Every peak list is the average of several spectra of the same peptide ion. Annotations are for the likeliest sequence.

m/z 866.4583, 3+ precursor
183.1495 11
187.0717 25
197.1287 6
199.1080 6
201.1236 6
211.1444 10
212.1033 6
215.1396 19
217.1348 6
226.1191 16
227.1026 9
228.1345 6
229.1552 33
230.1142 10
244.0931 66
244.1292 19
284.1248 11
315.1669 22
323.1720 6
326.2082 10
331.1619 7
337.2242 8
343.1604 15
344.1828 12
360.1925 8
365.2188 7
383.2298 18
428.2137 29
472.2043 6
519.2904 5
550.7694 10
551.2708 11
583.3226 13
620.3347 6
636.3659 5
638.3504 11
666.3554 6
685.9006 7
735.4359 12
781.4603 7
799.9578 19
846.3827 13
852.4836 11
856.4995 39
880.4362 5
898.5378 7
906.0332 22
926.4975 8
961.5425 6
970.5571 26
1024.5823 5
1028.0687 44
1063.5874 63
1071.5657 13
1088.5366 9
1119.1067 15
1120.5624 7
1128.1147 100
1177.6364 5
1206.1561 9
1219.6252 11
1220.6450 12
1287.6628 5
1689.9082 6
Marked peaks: 636.3659 y(12)++, 685.9006 y(13)++, 735.4359 y(14)++, 799.9578 y(15)++, 856.4995 y(16)++, 906.0332 y(17)++, 970.5571 y(18)++, 1028.0687 y(19)++, 1063.5874 y(20)++, 1128.1147 y(21)++, 1177.6364 y(22)++, 1206.1561 y(23)++, 187.0717 b(2), 244.0931 b(3), 343.1604 b(4), 472.2043 b(5), 1024.5823 y(10)-NH3, 961.5425 y(18)-H2O++, 1119.1067 y(21)-H2O++, 315.1669 a(4), 183.1495 internal-PL-CO, 197.1287 internal-VP, 211.1444 internal-PL, 228.1345 internal-AGV
Hits:
* DAGVEADEVLEVVMVGGSTRVPLVR | 99%
Mods: none
Elemental formula: C111H189N31O38S
Monoisotopic mass: 2596.3531 Da
Matched intensity: 56%
Bond coverage: 12 of 24
Residues whose order the peaks leave open: D1-A2, M14-R25

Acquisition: Species: Escherichia coli. Fragmented by HCD.